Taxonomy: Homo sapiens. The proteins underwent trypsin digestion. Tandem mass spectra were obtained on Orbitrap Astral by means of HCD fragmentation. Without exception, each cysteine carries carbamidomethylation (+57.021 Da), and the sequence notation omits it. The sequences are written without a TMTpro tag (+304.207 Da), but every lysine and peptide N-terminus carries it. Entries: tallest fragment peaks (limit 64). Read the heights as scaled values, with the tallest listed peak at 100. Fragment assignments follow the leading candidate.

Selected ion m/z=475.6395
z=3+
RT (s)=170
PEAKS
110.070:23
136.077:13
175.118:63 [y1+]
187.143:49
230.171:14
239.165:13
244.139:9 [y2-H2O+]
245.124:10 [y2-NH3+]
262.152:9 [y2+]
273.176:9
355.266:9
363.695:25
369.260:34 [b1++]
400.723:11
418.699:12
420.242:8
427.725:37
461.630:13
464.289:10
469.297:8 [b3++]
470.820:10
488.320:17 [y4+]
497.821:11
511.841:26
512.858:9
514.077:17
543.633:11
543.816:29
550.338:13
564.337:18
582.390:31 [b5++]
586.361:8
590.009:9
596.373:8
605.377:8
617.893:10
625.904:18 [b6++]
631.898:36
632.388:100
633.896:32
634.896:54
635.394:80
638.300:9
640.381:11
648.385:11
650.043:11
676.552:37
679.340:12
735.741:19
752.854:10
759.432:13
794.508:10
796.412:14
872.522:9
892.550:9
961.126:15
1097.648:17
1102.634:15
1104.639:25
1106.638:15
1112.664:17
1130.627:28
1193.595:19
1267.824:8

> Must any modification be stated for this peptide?
Nope.

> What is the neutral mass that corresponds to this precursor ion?
Take the m/z, subtract 1.00728, multiply what remains by 3, and you get 1423.897 Da.

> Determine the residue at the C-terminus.
Arginine, i.e. R.

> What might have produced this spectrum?
KAELLSR (90%)

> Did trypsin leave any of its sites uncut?
1 skipped, after K1.